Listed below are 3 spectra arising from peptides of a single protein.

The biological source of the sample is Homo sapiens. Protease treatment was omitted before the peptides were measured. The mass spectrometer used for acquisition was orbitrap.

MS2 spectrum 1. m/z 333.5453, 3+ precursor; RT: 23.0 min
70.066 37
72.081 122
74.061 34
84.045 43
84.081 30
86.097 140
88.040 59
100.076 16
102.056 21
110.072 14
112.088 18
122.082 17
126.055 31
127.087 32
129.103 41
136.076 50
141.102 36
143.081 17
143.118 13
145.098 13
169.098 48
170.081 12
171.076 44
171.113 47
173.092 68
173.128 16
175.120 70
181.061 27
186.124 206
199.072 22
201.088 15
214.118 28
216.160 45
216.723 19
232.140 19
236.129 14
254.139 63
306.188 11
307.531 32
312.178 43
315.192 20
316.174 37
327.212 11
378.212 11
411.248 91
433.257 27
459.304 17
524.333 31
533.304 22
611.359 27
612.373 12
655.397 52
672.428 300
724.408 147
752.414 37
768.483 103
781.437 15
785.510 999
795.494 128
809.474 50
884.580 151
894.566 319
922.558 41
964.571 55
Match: NVLGRVKGR
Estimated confidence: 99%
Annotation: 785.510 y7 | 672.428 y6 | 186.124 a2 | 884.580 y8 | 86.097 imm L/I | 72.081 imm V | 768.483 y7-NH3 | 175.120 y1 | 655.397 y6-NH3 | 171.113 int(LG) | 84.081 imm K-NH3 | 214.118 b2 | 232.140 y2 | 112.088 imm R-NH3 | 459.304 y4 | 143.118 int(LG-CO) | 327.212 int(LGR)

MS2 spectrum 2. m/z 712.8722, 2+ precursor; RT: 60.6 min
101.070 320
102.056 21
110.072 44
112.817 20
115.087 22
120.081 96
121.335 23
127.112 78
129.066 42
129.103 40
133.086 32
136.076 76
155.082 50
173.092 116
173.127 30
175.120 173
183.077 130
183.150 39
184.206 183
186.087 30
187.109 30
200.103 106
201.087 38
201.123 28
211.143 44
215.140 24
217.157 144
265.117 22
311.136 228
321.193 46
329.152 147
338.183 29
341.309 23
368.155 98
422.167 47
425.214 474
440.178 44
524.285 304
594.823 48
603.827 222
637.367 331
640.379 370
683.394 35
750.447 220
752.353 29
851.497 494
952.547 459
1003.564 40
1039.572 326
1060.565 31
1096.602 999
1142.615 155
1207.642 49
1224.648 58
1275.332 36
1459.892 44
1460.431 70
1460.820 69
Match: EAQGSTTLLVSYR
Estimated confidence: 99%
Annotation: 1096.602 y10 | 851.497 y7 | 425.214 y3 | 952.547 y8 | 637.367 y5 | 1039.572 y9 | 101.070 imm Q | 524.285 y4 | 311.136 b3-H2O | 603.827 y11-H2O^2+ | 750.447 y6 | 175.120 y1 | 183.077 b2-H2O | 173.092 a2 | 200.103 int(AQ) | 368.155 b4-H2O | 136.076 imm Y | 1224.648 y11 | 1207.642 y11-NH3 | 201.087 b2 | 187.109 int(VS) | 186.087 int(QG) | 338.183 y2 | 215.140 int(TL) | 102.056 a1

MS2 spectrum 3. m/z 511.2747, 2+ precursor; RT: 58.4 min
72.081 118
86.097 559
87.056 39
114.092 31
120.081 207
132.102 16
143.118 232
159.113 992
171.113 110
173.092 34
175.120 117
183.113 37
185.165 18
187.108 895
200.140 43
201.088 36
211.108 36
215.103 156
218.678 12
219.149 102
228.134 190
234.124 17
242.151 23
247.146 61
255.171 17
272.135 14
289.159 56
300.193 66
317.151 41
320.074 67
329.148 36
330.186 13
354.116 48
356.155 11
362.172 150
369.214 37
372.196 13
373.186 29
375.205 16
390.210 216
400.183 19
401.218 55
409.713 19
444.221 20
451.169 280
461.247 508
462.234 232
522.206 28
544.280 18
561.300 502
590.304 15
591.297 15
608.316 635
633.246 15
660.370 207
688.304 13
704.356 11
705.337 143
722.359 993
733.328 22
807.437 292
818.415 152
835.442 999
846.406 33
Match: SVLNFATNR
Estimated confidence: 99%
Annotation: 835.442 y7 | 722.359 y6 | 159.113 a2 | 187.108 b2 | 608.316 y5 | 86.097 imm L/I | 461.247 y4 | 561.300 b5 | 390.210 y3 | 120.081 imm F | 228.134 int(LN) | 818.415 y7-NH3 | 705.337 y6-NH3 | 72.081 imm V | 175.120 y1 | 300.193 b3 | 289.159 y2 | 200.140 int(LN-CO) | 87.056 imm N | 173.092 int(AT) | 373.186 y3-NH3 | 444.221 y4-NH3 | 409.713 y7-NH3^2+ | 544.280 b5-NH3 | 375.205 int(LNF) | 591.297 y5-NH3 | 590.304 y5-H2O | 272.135 y2-NH3 | 372.196 y3-H2O | 704.356 y6-H2O

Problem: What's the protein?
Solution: Nuclear pore membrane glycoprotein 210 (NUP210, Q8TEM1).